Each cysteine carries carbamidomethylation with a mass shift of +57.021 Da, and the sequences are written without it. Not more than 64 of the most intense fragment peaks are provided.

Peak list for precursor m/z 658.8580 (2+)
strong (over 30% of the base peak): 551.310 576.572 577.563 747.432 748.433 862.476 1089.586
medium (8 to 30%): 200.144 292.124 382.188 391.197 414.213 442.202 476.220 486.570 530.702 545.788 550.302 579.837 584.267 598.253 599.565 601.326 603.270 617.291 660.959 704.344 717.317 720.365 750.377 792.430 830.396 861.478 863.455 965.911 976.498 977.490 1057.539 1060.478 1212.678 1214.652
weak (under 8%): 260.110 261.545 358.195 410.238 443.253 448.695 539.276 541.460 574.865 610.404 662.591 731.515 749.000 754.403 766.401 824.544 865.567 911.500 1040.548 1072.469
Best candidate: NLLNDPVYQLK
P(correct): 99%
Other possibilities: none
PTMs: none
Chemical formula: C60H97N15O18
Error: -9.2 ppm
Neutral mass: 1315.701 Da
Stretches of unproven order: N1-L2, P6-V7, Y8-Q9, L10-K11
Peak identities:
  551.310 y4
  601.326 int. PVYQL
  747.432 y6
  766.401 b7
  862.476 y7
  976.498 y8
  1057.539 b9
  1089.586 y9

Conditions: Protease for the digest: trypsin. Which instrument? timsTOF Pro.